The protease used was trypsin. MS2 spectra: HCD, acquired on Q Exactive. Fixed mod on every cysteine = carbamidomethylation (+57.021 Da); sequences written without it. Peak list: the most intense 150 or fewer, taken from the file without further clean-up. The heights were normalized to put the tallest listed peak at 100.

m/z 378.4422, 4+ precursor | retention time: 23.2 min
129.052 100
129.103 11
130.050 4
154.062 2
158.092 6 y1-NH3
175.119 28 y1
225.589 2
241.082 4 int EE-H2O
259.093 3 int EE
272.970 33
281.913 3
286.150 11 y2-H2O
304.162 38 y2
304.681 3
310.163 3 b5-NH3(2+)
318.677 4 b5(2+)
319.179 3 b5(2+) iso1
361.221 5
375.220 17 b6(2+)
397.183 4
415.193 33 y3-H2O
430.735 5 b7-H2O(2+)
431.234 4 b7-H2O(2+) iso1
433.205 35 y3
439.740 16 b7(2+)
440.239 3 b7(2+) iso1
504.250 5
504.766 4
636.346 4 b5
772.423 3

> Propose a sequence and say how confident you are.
{"KLQHELEEAEER": "99%"}